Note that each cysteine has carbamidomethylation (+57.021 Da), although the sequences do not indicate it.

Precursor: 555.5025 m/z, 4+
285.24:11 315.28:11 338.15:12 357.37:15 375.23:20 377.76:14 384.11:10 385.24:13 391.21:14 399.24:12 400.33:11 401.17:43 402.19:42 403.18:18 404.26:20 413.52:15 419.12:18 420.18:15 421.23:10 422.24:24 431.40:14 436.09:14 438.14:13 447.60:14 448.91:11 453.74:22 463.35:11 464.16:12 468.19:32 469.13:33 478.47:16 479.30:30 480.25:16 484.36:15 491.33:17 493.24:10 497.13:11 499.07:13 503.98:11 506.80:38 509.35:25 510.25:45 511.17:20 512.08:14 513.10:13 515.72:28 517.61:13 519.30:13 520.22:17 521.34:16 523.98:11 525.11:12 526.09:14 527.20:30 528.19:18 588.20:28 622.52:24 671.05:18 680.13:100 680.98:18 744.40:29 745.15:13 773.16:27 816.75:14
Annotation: 375.23 y(3), 622.52 y(10)^2, 680.13 y(11)^2, 744.40 y(12)^2, 773.16 y(13)^2, 285.24 b(2), 588.20 b(5)
Rank 1: FHSSESGEDM[Oxidation]TTLKDYVTR (prob. 0.99)
Modified residues: oxidation on M10
Elemental formula: C93H143N25O36S
Error: -1.8 ppm
Explained intensity: 19%
Cleavages seen: 7 of 18
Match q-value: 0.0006
Measured neutral mass: 2217.981 Da
Residues whose order the peaks leave open: F1-H2, S3-E5, M10-Y16, V17-R19

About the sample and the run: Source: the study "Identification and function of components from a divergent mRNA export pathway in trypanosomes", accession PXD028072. Organism of origin: Trypanosoma cruzi Dm28c. The study looks for protein interactors of the mRNA export factors TcSub2 and TceIF4AIII in Trypanosoma cruzi, to find new parts of the trypanosome mRNA maturation and export machinery. Each bait purification is paired with a wild-type control purification. Proteins were proteolysed with trypsin. Spectrometer: LTQ Orbitrap XL ETD. MS2 resolution: low (0.5 m/z tolerance).